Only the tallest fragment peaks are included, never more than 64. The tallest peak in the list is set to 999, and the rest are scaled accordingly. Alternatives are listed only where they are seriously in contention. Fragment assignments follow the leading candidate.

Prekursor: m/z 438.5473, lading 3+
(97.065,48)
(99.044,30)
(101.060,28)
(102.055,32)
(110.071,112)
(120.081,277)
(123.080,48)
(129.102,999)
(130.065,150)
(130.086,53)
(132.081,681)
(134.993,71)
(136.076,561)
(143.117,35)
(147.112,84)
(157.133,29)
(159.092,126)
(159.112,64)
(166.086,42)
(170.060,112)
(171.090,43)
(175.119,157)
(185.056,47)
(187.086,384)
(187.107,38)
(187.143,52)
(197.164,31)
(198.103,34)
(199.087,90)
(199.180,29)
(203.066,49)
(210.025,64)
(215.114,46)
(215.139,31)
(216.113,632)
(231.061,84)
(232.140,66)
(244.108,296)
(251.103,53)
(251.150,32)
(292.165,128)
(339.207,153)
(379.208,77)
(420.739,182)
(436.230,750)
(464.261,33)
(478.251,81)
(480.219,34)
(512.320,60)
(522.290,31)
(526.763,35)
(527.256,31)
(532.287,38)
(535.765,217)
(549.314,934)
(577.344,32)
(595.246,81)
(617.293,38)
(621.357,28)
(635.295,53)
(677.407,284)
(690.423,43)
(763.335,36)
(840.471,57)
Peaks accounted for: 175.119 = y1 +R; 232.140 = y2 +G; 379.208 = y3 +F; 436.230 = y4 +G; 549.314 = y5 +L; 677.407 = y6 +K; 339.207 = y6++; 840.471 = y7 +Y; 420.739 = y7++; 478.251 = y8++ +D; 535.765 = y9++ +N(+0.98); 244.108 = b2 +GW; 215.114 = y2-NH3; 532.287 = y5-NH3; 526.763 = y9-H2O++; 527.256 = y9-NH3++; 216.113 = a2; 203.066 = int N(+0.98)D-CO; 231.061 = int N(+0.98)D; 292.165 = int YK; 120.081 = imm F; 136.076 = imm Y; 159.092 = imm W
Sequences that fit:
1. GWN(+0.98)DYKLGFGR	99%
Molecular formula: C61H84N16O17
Species: Homo sapiens

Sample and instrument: In terms of species, the sample is from Homo sapiens. Sample conditions: material: lung tissue; clinical group: adjacent non-malignant lung tissue; method: nanoLC-MS/MS, Q Exactive Plus, data-dependent, label-free. Protease: trypsin. Fragmentation | HCD.